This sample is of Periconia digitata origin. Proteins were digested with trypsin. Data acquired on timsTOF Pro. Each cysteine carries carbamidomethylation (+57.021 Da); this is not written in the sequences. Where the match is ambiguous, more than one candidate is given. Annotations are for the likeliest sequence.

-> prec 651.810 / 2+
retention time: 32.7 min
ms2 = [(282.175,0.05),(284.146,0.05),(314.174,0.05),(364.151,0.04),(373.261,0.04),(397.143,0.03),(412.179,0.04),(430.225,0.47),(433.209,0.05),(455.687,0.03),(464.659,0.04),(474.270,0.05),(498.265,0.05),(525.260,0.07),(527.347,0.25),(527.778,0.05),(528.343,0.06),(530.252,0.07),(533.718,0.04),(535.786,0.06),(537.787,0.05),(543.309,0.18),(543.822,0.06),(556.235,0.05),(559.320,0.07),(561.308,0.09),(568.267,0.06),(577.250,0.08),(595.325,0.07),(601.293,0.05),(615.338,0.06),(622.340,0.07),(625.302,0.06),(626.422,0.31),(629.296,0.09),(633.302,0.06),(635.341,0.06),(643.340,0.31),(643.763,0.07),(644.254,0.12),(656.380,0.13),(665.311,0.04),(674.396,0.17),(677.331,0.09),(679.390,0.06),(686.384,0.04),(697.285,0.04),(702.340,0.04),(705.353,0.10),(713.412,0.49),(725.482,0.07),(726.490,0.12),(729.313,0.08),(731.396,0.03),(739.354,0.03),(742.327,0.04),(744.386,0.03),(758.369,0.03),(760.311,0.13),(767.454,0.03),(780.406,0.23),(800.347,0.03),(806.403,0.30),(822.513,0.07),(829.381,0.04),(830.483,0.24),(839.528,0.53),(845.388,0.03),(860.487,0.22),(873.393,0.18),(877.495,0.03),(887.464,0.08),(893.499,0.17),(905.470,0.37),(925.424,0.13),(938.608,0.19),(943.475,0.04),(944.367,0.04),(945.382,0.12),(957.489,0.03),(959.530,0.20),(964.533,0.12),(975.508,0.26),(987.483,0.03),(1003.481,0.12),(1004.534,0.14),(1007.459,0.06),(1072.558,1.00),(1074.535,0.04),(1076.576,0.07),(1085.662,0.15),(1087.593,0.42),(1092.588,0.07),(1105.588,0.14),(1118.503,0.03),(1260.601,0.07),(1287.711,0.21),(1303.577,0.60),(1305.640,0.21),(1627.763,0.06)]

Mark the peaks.
y4 at 430.225; y10-H2O++ at 527.778; y5 at 543.309; int PDFGLI at 643.340; y7 at 713.412; b7 at 760.311; y8 at 860.487; b8 at 873.393; y9-H2O at 957.489; y9 at 975.508; y10 at 1072.558

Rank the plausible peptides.
DDPDFGLIPADK
Certainty: 99%

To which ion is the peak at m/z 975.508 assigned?
At m/z 975.508: y9, corresponding to the last 9 residues (DFGLIPADK), charge 1+.

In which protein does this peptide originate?
Cutinase (PDIGIT_LOCUS3904, A0A9W4XGJ1), residues 203 to 214.